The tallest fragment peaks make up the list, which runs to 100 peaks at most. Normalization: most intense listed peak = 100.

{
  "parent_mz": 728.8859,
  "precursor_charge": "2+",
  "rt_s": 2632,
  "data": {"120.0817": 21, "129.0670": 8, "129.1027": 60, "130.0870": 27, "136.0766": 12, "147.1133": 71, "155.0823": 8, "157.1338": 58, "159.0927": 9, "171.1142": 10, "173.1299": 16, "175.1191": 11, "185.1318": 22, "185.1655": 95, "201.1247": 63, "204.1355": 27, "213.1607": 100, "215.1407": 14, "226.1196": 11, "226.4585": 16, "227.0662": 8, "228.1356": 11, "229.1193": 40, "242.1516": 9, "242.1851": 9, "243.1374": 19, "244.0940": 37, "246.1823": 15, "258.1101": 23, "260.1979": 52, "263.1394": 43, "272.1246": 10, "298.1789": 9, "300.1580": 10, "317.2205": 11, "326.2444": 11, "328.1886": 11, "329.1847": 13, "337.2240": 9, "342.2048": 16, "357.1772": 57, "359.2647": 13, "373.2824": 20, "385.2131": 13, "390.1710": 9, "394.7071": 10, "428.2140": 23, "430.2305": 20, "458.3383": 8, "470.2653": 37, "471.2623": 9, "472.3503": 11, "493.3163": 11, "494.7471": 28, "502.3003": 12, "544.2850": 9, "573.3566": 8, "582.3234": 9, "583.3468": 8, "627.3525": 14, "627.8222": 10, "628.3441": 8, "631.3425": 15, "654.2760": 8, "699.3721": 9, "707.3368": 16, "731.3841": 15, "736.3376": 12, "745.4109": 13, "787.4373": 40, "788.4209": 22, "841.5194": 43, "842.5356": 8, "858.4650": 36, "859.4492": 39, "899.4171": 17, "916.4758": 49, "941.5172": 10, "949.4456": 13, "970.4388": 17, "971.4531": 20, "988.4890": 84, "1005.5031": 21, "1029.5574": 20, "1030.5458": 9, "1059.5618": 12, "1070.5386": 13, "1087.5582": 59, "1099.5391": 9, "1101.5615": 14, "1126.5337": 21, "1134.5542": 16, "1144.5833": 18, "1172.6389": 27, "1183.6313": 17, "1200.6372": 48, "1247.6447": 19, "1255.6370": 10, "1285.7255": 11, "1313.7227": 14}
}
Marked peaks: 147.1133 -> y(1); 246.1823 -> y(2); 359.2647 -> y(3); 458.3383 -> y(4); 573.3566 -> y(5); 745.4109 -> y(7); 859.4492 -> y(8); 430.2305 -> y(8)²⁺; 916.4758 -> y(9); 1029.5574 -> y(10); 1144.5833 -> y(11); 185.1318 -> b(2); 428.2140 -> b(4); 129.1027 -> y(1)-H2O; 130.0870 -> y(1)-NH3; 1255.6370 -> y(12)-NH3; 627.8222 -> y(12)-H2O²⁺; 157.1338 -> a(2)
Putative peptide: ALQDLGNGDDVLVK, 0.99
PTMs: none | Monoisotopic mass: 1455.7569 Da | Cleavages seen: 11 of 13 | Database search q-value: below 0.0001
Likely co-fragmented peptide: DLVGVAYTEEETK (2+, m/z 727.36): 229.1193 -> b(2); 328.1886 -> b(3); 736.3376 -> y(6); 970.4388 -> y(8); 1126.5337 -> y(10)

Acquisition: Cleaved with trypsin. Fragmentation was carried out by HCD.